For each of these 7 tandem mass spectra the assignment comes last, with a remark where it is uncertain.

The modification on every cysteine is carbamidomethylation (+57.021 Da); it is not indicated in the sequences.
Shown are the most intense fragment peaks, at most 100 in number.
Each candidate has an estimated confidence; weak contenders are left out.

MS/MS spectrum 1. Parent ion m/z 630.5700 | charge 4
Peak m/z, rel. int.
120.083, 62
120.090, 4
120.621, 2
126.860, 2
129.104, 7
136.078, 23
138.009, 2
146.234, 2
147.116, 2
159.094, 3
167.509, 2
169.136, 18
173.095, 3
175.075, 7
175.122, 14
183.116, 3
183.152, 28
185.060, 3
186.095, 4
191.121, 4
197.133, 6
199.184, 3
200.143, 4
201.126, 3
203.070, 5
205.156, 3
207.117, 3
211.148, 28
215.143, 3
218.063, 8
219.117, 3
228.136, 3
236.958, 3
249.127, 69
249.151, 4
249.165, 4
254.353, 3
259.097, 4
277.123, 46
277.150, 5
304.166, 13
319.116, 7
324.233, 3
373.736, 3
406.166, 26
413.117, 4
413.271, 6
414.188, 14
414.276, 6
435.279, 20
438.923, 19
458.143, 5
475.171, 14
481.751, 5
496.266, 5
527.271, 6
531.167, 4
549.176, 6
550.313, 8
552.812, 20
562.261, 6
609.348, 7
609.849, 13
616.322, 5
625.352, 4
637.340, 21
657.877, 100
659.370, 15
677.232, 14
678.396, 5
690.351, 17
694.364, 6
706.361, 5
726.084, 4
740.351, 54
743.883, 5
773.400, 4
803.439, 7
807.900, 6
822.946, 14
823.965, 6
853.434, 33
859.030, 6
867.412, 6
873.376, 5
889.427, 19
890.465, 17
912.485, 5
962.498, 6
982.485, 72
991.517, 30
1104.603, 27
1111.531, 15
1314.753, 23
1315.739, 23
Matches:
  KDSYQPVCNIPIITSLKEEER (90%)
Assigned peaks: 136.078 = imm. Y, 175.122 = y1, 304.166 = y2, 324.233 = internal IPI, 438.923 = y11+++, 496.266 = y8++, 552.812 = y9++, 609.348 = y10++, 657.877 = y11++, 690.351 = y5, 803.439 = y6, 890.465 = y7, 991.517 = y8, 1104.603 = y9, 1314.753 = y11

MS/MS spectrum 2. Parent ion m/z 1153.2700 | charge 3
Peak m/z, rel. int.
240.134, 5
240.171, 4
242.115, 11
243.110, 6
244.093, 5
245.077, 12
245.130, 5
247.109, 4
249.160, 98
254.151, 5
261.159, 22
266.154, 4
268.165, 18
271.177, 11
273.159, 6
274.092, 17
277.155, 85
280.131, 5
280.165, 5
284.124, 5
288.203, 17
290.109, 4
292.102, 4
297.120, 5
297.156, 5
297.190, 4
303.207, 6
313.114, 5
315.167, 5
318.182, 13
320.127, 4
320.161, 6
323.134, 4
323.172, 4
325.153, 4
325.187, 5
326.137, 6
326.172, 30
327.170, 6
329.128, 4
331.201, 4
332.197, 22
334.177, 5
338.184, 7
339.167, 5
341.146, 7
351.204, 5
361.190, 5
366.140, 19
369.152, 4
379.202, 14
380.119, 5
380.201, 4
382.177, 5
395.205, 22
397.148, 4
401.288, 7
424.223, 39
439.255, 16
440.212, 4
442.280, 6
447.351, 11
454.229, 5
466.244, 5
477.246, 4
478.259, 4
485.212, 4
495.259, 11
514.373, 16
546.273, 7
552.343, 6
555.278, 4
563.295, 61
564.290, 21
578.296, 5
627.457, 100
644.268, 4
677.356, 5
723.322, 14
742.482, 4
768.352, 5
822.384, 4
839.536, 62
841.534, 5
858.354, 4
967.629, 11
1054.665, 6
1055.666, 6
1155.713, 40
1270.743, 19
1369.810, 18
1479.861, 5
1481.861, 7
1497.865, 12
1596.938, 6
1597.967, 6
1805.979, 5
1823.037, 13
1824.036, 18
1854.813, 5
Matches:
  YLFAVTGN(deam)GLANQGNNPEVQVDTSKPDILILR (65%)
  YLFAVTGNGLAN(deam)QGNNPEVQVDTSKPDILILR (10%)
  YLFAVTGNGLANQGN(deam)NPEVQVDTSKPDILILR (10%)
  YLFAVTGNGLANQGNN(deam)PEVQVDTSKPDILILR (5%)
Positional isomers that this scan does not fully resolve.
Assigned peaks for the first candidate: 243.110 = internal NQ, 249.160 = a2, 261.159 = internal LF, 271.177 = y2-NH3, 277.155 = b2, 288.203 = y2, 318.182 = internal FAV, 323.134 = internal NPE-H2O, 326.172 = internal PEV, 332.197 = internal LFA, 341.146 = internal NPE, 401.288 = y3, 424.223 = b3, 439.255 = internal PDIL, 440.212 = internal NPEV, 454.229 = internal PEVQ, 477.246 = b4-H2O, 495.259 = b4, 514.373 = y4, 552.343 = internal PDILI, 627.457 = y5, 742.482 = y6, 839.536 = y7, 967.629 = y8, 1054.665 = y9, 1055.666 = y9 isotope, 1155.713 = y10, 1270.743 = y11, 1369.810 = y12, 1479.861 = y13-H2O, 1497.865 = y13, 1596.938 = y14, 1823.037 = y16, 1824.036 = y16 isotope

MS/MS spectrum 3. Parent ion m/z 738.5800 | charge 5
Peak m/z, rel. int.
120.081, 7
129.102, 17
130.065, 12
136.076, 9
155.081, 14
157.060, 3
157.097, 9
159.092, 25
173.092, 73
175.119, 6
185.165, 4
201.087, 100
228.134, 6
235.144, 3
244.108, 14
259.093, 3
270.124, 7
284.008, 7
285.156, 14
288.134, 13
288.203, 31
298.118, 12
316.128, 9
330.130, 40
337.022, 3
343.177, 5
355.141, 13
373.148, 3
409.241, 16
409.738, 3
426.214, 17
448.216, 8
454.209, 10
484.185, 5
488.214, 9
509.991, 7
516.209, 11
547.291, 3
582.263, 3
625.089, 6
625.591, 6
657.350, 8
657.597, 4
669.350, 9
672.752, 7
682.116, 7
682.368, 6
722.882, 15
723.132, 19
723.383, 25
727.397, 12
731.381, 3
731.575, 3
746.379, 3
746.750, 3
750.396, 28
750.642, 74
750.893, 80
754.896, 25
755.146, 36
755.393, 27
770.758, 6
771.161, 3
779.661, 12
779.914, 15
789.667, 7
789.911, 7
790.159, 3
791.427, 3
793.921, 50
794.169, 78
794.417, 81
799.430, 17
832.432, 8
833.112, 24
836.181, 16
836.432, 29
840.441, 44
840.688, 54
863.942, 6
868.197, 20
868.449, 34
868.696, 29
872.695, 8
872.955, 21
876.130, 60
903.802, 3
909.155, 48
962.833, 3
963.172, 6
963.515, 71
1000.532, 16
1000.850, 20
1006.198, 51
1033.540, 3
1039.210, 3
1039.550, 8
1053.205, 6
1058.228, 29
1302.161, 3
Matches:
  AEEWGVQYVETSAKTRANVDKVFFDLMREIR with an M+1 precursor (90%)
Assigned peaks: 120.081 = imm. F, 136.076 = imm. Y, 159.092 = imm. W, 173.092 = a2, 175.119 = y1, 201.087 = b2, 285.156 = internal GVQ, 288.203 = y2, 330.130 = b3, 343.177 = internal WGV, 355.141 = internal EWG-H2O, 373.148 = internal EWG, 409.241 = y6++, 448.216 = internal GVQY, 488.214 = a4, 516.209 = b4, 727.397 = y11++, 746.750 = y18+++, 799.430 = y20+++, 833.112 = y21+++, 876.130 = y22+++, 909.155 = y23+++, 963.515 = y24+++, 1006.198 = y25+++, 1039.210 = y26+++, 1039.550 = y26+++ isotope, 1058.228 = y27+++

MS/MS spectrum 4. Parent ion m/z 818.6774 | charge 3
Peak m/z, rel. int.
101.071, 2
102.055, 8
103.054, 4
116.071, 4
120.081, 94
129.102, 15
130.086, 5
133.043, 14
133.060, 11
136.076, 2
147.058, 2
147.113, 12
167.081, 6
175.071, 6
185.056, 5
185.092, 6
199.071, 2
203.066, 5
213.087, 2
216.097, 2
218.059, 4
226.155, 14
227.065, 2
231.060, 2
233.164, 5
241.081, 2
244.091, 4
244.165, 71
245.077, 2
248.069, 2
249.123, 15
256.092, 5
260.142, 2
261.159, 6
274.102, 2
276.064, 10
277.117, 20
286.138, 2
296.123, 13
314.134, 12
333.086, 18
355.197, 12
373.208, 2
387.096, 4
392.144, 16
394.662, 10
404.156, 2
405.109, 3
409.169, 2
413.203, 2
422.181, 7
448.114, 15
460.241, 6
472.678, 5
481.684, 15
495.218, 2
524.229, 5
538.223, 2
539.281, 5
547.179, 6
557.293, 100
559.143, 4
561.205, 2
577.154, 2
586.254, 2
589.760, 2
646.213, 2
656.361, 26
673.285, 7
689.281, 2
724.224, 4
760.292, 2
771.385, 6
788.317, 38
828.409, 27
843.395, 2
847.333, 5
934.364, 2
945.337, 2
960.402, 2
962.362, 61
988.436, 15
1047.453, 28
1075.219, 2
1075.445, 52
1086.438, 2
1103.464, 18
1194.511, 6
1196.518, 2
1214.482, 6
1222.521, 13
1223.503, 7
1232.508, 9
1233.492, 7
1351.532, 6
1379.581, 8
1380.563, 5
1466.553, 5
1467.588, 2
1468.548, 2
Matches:
  (carb)-DSAQRDDMIFEDCGDVPSEPK (98%)
Assigned peaks: 101.071 = imm. Q, 102.055 = imm. E, 120.081 = imm. F, 129.102 = y1-H2O, 130.086 = y1-NH3, 133.043 = imm. C(cam), 147.113 = y1, 167.081 = internal PS-H2O, 185.092 = internal PS, 203.066 = internal DD-CO, 218.059 = internal CG, 226.155 = y2-H2O, 227.065 = internal ED-H2O, 231.060 = internal DD, 233.164 = internal IF-CO, 244.165 = y2, 245.077 = internal ED, 248.069 = internal DC-CO, 249.123 = internal FE-CO, 261.159 = internal IF, 276.064 = internal DC, 277.117 = internal FE, 296.123 = internal PSE-H2O, 314.134 = internal PSE, 333.086 = internal DCG, 355.197 = y3-H2O, 373.208 = y3, 387.096 = internal EDC-H2O, 392.144 = internal FED, 405.109 = internal EDC, 413.203 = internal VPSE, 448.114 = internal DCGD, 460.241 = y4, 472.678 = b8-H2O++, 481.684 = b8++, 538.223 = b9++, 539.281 = y5-H2O, 557.293 = y5, 656.361 = y6, 771.385 = y7, 828.409 = y8, 934.364 = a8, 945.337 = b8-NH3, 962.362 = b8, 988.436 = y9, 1047.453 = a9, 1075.445 = b9, 1086.438 = y10-NH3, 1103.464 = y10, 1194.511 = a10, 1222.521 = b10, 1232.508 = y11, 1379.581 = y12

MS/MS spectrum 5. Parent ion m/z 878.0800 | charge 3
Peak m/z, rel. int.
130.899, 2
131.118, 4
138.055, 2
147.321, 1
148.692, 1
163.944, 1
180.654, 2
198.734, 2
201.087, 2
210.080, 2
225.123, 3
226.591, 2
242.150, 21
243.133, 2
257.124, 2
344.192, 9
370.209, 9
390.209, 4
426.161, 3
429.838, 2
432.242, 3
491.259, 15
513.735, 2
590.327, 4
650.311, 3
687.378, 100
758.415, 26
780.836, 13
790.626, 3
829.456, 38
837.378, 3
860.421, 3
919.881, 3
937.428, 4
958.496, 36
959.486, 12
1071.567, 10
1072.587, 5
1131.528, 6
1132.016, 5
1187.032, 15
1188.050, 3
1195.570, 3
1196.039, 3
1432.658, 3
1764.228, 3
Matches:
  IQQGEEEEKESSGEIEAAPVTGTGR with an M+1 precursor (90%)
Assigned peaks: 201.087 = internal EA, 225.123 = b2-NH3, 242.150 = b2, 243.133 = internal EI, 257.124 = internal QQ, 344.192 = y7++, 370.209 = b3, 390.209 = y4, 491.259 = y5, 590.327 = y6, 687.378 = y7, 758.415 = y8, 780.836 = b14++, 829.456 = y9, 837.378 = b15++, 937.428 = b17++, 958.496 = y10, 1071.567 = y11, 1131.528 = y22++, 1187.032 = y23-NH3++

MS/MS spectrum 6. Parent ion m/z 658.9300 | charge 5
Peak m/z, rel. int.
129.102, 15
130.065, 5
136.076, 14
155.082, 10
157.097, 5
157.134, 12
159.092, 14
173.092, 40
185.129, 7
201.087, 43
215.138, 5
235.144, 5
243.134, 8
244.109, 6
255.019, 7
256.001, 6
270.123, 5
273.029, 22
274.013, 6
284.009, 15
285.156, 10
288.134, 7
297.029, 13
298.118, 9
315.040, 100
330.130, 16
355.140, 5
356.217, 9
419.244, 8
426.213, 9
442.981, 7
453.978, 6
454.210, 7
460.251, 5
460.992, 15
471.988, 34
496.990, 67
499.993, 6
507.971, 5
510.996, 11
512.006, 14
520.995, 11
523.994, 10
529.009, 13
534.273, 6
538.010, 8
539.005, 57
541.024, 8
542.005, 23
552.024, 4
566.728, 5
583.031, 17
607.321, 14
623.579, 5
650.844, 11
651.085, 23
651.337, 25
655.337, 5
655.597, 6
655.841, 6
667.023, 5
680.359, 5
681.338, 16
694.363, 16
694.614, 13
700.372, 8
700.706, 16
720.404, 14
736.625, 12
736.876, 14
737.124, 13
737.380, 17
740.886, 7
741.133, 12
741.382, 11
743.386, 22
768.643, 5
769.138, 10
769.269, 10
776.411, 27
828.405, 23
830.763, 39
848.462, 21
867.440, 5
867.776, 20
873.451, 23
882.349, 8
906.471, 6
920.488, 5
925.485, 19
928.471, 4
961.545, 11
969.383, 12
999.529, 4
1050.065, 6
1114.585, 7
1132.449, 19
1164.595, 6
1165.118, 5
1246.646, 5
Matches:
  AEEWGVQ(deam)YVETSAKTRANVDKVFFDLMR (50%)
  AEEWGVQYVETSAKTRANVDKVFFDLMR with an M+1 precursor (35%)
Deamidation and a 13C precursor both add about 1 Da.
Assigned peaks for the first candidate: 136.076 = imm. Y, 159.092 = imm. W, 173.092 = a2, 201.087 = b2, 285.156 = internal ANV, 330.130 = b3, 419.244 = y3, 534.273 = y4, 681.338 = y5, 700.372 = y18+++, 700.706 = y18+++ isotope, 743.386 = y19+++, 776.411 = y20+++, 828.405 = y6, 830.763 = y21+++, 999.529 = y17++, 1050.065 = y18++, 1114.585 = y19++

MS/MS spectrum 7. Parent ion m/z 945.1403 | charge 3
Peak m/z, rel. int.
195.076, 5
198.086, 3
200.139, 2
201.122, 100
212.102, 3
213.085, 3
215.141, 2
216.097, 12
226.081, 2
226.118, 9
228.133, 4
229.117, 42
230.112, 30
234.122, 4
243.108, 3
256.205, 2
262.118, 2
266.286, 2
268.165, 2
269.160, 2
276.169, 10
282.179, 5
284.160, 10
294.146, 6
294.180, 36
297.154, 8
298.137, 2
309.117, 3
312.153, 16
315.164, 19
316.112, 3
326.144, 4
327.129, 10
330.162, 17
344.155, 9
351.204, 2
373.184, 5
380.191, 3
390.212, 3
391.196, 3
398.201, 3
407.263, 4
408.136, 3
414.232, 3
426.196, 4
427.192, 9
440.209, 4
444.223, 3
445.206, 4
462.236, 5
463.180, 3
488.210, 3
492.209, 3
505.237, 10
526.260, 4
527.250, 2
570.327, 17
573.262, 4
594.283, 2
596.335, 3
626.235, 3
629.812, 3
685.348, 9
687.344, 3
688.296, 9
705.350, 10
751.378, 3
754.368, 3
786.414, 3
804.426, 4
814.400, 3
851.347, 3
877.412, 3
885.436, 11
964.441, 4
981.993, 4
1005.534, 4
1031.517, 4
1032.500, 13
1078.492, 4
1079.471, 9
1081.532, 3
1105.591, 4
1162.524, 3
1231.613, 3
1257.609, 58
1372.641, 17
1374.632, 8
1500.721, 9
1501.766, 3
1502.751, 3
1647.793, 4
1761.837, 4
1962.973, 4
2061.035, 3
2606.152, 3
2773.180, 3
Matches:
  DLTQNTVVSINFKDPQFAEDYIFK with an M+1 precursor (90%)
Assigned peaks: 198.086 = internal NT-H2O, 200.139 = internal IN-CO, 201.122 = a2, 212.102 = internal TQ-H2O, 213.085 = internal DP, 216.097 = internal NT, 226.118 = internal PQ, 228.133 = internal IN, 229.117 = b2, 230.112 = internal TQ, 234.122 = internal NF-CO, 243.108 = internal QN, 262.118 = internal NF, 276.169 = y2-H2O, 294.180 = y2, 297.154 = internal NTV-H2O, 312.153 = b3-H2O, 315.164 = internal NTV, 316.112 = internal AED, 326.144 = internal TQN-H2O, 330.162 = b3, 344.155 = internal TQN, 373.184 = internal PQF, 390.212 = internal NFK, 391.196 = internal FKD, 407.263 = y3, 408.136 = internal EDY, 414.232 = internal NTVV, 440.209 = b4-H2O, 444.223 = internal PQFA, 463.180 = internal FAED, 488.210 = internal DPQF, 505.237 = internal NFKD, 570.327 = y4, 573.262 = internal PQFAE, 685.348 = y5, 754.368 = b7-H2O, 814.400 = y6, 885.436 = y7, 1032.500 = y8, 1257.609 = y10, 1372.641 = y11, 1500.721 = y12, 1647.793 = y13, 1761.837 = y14, 2061.035 = y17

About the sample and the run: The sample was obtained from Homo sapiens. The peptides come from proteins digested with trypsin. Which fragmentation method? HCD.